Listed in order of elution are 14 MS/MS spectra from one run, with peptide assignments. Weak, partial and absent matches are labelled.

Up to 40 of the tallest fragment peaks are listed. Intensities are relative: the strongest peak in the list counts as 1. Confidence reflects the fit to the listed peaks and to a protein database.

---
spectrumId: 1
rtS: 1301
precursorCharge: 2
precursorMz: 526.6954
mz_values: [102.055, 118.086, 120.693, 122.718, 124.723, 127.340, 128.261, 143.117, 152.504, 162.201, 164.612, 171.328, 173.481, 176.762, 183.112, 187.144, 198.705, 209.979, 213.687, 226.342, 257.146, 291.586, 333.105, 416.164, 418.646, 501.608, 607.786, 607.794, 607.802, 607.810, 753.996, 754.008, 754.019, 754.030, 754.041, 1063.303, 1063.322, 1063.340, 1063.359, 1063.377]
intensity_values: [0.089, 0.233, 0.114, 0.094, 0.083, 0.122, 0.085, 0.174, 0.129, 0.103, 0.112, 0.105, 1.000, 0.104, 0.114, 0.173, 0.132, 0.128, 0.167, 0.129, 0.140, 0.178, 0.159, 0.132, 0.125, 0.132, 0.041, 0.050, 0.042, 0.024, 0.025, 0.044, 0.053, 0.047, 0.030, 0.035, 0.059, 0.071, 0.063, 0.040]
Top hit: not identified

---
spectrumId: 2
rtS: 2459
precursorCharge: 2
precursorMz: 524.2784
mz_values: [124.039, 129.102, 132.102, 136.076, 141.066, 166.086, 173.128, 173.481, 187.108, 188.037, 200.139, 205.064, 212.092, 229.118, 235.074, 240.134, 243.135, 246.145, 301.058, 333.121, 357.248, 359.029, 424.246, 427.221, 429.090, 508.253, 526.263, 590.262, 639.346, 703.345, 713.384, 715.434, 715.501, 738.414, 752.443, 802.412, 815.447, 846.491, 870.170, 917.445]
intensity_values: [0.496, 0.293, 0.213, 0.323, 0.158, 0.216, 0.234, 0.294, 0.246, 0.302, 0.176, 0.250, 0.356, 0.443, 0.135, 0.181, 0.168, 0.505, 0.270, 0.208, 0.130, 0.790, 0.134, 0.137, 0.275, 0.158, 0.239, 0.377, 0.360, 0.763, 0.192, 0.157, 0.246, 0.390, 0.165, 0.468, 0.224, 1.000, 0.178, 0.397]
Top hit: GM[+15.9949]QKELVNL - 0.99
Formula: C44H78N12O15S; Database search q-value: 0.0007; Protein's organism: Homo sapiens; Stretches of unproven order: G1-M2, K4-E5
Annotation: y1 = 132.102, b2-64 = 141.066, b2 = 205.064, y2-17 = 229.118, y2 = 246.145, b3 = 333.121, b5-64 = 526.263, b5 = 590.262, b6-64 = 639.346, b6 = 703.345, y6 = 715.434, b7-64 = 738.414, b7 = 802.412

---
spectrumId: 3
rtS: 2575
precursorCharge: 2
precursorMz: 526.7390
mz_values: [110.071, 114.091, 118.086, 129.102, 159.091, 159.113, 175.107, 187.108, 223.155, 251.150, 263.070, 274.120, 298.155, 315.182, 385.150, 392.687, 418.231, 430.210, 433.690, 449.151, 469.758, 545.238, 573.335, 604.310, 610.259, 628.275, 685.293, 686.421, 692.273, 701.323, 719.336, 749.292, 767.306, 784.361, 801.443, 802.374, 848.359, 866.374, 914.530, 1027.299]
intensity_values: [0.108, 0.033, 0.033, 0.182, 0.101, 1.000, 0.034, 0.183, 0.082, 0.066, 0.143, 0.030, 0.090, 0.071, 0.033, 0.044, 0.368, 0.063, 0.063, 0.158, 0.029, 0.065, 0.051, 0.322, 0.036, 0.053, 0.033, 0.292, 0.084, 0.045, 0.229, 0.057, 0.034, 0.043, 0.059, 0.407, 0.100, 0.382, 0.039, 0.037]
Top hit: SVM[+15.9949]DWKDGV - 0.99
Formula: C45H69N11O16S; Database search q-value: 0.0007; Protein's organism: Homo sapiens; Stretches of unproven order: S1-V2, K6-D7
Annotation: y1 = 118.086, immonium W = 159.091, a2 = 159.113, y2 = 175.107, b2 = 187.108, internal M[+15.9949]D = 263.070, internal WK = 315.182, y4 = 418.231, internal DWK = 430.210, y7^2 = 433.690, internal M[+15.9949]DW = 449.151, internal DWKD = 545.238, y5 = 604.310, y6-18 = 701.323, y6 = 719.336, y7-64 = 802.374, y7-18 = 848.359, y7 = 866.374

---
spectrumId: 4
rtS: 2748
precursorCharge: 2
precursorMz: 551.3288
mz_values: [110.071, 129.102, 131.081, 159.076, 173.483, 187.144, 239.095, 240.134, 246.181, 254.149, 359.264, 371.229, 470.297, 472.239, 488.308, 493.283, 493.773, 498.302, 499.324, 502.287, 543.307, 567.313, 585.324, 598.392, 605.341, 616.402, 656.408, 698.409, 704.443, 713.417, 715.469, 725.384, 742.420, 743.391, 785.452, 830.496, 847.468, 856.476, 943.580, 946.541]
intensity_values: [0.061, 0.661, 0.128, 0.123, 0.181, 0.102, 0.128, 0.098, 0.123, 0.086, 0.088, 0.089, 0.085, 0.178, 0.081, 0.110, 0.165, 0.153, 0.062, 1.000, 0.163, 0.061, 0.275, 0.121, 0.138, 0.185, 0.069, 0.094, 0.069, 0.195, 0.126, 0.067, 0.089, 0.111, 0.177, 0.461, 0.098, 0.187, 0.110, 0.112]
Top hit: GTIDVKELKV - 0.99
Formula: C49H88N12O16; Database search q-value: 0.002; Protein's organism: Homo sapiens; Stretches of unproven order: G1-T2, K9-V10
Annotation: a2 = 131.081, b2 = 159.076, y2 = 246.181, b3-18 = 254.149, y3 = 359.264, internal KEL = 371.229, y4-18 = 470.297, internal DVKE = 472.239, y4 = 488.308, internal KELK = 499.324, y5-18 = 598.392, y5 = 616.402, y6 = 715.469, b7-18 = 725.384, b7 = 743.391, y7 = 830.496, b8 = 856.476, y8 = 943.580
Further peaks fit a co-eluting peptide: RVIEPFSRV (2+), giving b4 = 498.302, y5 = 605.341, b6 = 742.420, y7 = 847.468

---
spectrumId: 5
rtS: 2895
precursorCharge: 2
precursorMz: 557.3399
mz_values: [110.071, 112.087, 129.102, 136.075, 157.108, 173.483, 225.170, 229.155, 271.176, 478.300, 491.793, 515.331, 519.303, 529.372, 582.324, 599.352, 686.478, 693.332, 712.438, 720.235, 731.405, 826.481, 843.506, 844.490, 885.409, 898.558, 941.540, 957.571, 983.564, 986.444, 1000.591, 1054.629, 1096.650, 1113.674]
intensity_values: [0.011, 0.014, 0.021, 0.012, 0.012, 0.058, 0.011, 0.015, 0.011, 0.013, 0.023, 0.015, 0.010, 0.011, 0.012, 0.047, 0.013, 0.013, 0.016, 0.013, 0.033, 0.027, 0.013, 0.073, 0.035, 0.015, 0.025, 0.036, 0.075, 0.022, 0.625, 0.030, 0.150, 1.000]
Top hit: none found

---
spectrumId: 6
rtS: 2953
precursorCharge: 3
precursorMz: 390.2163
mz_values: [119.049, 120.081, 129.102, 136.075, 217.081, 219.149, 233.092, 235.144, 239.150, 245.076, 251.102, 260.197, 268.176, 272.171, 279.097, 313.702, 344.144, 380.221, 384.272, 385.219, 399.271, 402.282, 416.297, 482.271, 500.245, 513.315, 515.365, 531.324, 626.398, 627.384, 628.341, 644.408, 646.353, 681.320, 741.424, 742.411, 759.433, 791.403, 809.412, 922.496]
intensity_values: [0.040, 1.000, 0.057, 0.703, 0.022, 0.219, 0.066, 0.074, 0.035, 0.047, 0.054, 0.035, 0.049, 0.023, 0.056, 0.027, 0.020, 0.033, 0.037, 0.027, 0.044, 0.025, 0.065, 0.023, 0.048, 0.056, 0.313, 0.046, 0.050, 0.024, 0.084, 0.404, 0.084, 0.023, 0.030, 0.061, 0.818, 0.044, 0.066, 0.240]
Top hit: FVYDEVRKL - 0.99
Formula: C55H85N13O15; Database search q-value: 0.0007; Protein's organism: Homo sapiens; Stretches of unproven order: F1-V2, K8-L9
Annotation: immonium F = 120.081, immonium Y = 136.075, internal DE-28 = 217.081, a2 = 219.149, internal DE = 245.076, internal YD-28 = 251.102, y2 = 260.197, internal YD = 279.097, y5-18^2 = 313.702, internal DEV = 344.144, y6^2 = 380.221, internal VRK = 384.272, internal EVR = 385.219, y3-17 = 399.271, y3 = 416.297, internal DEVR = 500.245, internal EVRK = 513.315, y4 = 515.365, y5-18 = 626.398, y5-17 = 627.384, y5 = 644.408, y6-18 = 741.424, y6-17 = 742.411, y6 = 759.433, y7 = 922.496

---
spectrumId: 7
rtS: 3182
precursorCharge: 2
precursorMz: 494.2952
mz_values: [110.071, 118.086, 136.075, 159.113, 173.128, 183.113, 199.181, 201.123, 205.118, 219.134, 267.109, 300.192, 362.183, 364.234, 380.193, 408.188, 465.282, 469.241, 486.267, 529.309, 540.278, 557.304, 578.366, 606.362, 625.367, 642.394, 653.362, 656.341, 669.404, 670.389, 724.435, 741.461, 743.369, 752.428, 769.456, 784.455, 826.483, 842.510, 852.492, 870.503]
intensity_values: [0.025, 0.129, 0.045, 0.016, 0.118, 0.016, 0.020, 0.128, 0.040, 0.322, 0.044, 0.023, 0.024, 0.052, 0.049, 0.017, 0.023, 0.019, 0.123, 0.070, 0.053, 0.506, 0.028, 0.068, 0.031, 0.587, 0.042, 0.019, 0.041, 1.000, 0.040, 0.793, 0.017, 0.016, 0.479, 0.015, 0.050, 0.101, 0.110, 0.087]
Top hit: RLSEAIVTV - 0.99
Formula: C43H78N12O14; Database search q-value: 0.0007; Protein's organism: Homo sapiens; Stretches of unproven order: R1-E4
Annotation: y1 = 118.086, y2-18 = 201.123, y2 = 219.134, y3-18 = 300.192, b4-17 = 469.241, b4 = 486.267, a5 = 529.309, b5-17 = 540.278, b5 = 557.304, a6 = 642.394, b6-17 = 653.362, b6 = 670.389, a7 = 741.461, b7-17 = 752.428, b7 = 769.456, a8 = 842.510, b8-18 = 852.492, b8 = 870.503

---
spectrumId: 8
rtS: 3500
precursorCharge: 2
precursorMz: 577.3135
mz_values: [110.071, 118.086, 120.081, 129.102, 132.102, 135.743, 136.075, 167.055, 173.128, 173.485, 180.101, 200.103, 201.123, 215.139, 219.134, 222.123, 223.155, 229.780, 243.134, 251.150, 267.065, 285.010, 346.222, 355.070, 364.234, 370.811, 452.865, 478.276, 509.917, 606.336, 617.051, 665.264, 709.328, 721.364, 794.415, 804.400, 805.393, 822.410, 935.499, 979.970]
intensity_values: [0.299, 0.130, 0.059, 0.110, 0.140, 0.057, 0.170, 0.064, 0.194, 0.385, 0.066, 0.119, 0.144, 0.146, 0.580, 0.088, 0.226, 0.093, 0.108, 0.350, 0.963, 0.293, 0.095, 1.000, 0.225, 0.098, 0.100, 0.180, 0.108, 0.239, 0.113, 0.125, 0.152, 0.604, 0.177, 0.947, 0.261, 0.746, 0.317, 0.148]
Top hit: HLLNQDTLTV - 0.99
Formula: C50H84N14O17; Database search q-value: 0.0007; Protein's organism: Homo sapiens; Stretches of unproven order: H1-L2
Annotation: immonium H = 110.071, y1 = 118.086, y2-18 = 201.123, internal TL = 215.139, y2 = 219.134, a2 = 223.155, b2 = 251.150, b3-18 = 346.222, b3 = 364.234, b4 = 478.276, b5 = 606.336, b6 = 721.364, a7 = 794.415, b7-18 = 804.400, b7 = 822.410, b8 = 935.499

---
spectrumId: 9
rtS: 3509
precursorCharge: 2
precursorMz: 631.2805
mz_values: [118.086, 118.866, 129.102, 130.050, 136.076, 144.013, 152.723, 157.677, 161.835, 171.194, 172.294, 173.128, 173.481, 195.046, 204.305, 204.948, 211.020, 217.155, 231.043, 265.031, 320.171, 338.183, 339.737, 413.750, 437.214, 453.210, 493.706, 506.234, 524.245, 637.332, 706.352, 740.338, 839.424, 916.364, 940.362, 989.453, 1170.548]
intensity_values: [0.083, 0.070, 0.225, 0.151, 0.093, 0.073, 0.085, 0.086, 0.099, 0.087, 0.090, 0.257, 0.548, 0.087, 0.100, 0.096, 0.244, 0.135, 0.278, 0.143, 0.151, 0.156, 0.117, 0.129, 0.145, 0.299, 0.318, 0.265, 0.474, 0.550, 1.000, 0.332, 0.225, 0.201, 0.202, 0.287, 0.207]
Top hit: no reliable match

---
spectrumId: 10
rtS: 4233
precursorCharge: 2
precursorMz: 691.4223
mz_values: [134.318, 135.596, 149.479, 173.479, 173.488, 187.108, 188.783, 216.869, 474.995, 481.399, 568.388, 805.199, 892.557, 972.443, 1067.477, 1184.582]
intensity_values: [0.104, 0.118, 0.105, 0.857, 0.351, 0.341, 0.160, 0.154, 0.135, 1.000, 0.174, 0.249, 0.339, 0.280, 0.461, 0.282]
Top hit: unidentified

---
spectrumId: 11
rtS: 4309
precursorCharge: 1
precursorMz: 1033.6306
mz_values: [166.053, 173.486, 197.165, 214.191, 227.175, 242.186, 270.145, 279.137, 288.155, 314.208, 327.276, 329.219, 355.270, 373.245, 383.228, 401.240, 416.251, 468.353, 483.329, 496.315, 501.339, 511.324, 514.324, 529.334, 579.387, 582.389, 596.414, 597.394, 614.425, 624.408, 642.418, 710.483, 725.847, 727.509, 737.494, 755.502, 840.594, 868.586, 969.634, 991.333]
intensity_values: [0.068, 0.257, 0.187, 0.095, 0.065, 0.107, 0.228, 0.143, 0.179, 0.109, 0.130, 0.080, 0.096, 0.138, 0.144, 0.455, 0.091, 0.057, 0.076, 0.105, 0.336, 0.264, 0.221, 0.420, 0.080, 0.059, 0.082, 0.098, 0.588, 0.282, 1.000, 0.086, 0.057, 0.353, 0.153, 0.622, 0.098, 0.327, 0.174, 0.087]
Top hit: KLSSLIILM[+15.9949] - 0.99
Formula: C47H88N10O13S; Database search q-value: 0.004; Protein's organism: Homo sapiens; Stretches of unproven order: K1-L2
Annotation: y1 = 166.053, a2 = 214.191, internal LI = 227.175, b2 = 242.186, internal LSS-18 = 270.145, y2 = 279.137, internal LSS = 288.155, internal SLI = 314.208, b3 = 329.219, internal LSSL = 401.240, b4 = 416.251, a5 = 501.339, b5-18 = 511.324, b5 = 529.334, a6 = 614.425, b6-18 = 624.408, b6 = 642.418, a7 = 727.509, b7-18 = 737.494, b7 = 755.502, a8 = 840.594, b8 = 868.586, precursor-64 = 969.634

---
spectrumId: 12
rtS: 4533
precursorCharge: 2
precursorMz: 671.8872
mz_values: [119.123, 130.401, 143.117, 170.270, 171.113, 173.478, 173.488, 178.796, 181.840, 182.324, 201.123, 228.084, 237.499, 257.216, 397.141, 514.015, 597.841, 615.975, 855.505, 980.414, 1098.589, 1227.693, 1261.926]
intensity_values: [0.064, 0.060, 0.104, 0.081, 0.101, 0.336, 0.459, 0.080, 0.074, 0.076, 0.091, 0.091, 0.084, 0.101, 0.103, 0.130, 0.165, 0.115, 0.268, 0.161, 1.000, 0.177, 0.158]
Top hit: unidentified

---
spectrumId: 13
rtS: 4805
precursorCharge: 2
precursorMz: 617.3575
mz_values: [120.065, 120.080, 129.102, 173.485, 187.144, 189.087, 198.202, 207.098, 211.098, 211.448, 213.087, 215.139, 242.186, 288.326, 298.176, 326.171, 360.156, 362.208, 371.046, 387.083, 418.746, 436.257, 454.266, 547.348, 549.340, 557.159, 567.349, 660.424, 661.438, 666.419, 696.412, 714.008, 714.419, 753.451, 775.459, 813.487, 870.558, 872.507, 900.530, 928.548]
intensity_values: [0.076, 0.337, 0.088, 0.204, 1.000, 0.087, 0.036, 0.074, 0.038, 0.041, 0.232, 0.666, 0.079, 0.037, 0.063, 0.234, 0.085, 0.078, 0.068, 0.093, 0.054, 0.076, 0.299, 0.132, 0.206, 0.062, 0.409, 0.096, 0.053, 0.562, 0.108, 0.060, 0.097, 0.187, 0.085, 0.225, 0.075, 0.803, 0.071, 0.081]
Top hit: TLFPDIKIVST - 0.99
Formula: C58H96N12O17; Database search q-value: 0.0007; Protein's organism: Homo sapiens; Stretches of unproven order: T1-L2, K7-I8
Annotation: y1 = 120.065, immonium F = 120.080, a2 = 187.144, y2-18 = 189.087, y2 = 207.098, internal PD = 213.087, b2 = 215.139, internal IK = 242.186, internal PDI = 326.171, internal FPD = 360.156, b3 = 362.208, internal PDIK = 454.266, y5 = 547.348, internal PDIKI = 567.349, y6 = 660.424, internal PDIKIV = 666.419, y7 = 775.459, y8 = 872.507, b8 = 928.548

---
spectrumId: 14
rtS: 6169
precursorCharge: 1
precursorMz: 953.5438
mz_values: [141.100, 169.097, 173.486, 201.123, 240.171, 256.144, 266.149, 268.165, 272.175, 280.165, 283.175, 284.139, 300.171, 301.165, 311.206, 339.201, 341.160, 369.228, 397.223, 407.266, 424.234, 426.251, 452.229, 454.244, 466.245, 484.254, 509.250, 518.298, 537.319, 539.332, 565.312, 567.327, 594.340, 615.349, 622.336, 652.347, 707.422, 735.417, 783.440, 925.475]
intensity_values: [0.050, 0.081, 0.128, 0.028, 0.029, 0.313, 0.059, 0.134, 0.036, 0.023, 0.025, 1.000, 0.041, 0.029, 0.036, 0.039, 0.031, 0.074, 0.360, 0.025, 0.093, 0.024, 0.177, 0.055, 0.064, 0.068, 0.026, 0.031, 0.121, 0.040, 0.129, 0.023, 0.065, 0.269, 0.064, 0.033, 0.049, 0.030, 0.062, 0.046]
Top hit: GLPAPWISL - 0.99
Formula: C47H72N10O11; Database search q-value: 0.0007; Protein's organism: Homo sapiens; Stretches of unproven order: G1-L2, S8-L9
Annotation: y2-18 = 201.123, a3 = 240.171, b3 = 268.165, a4 = 311.206, b4 = 339.201, y4 = 518.298, a6 = 594.340, y5 = 615.349, b6 = 622.336, a7 = 707.422, b7 = 735.417, y7 = 783.440

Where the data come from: The sample is from Homo sapiens. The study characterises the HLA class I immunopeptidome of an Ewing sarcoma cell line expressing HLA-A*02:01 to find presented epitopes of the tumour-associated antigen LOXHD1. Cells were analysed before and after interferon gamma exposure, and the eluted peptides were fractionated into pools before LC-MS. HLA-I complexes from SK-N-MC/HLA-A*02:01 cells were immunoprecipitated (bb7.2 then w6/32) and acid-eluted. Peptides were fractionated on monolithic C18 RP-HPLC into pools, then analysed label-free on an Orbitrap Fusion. Experimental condition: run type: fraction series; strain: SK-N-MC expressing HLA-A*02:01; material: cells; health: Ewing sarcoma; treatment: untreated; extract: HLA class I peptides (bb7.2 immunoprecipitation); fraction: 9. Protease digestion: not performed. Data acquired on Orbitrap Fusion.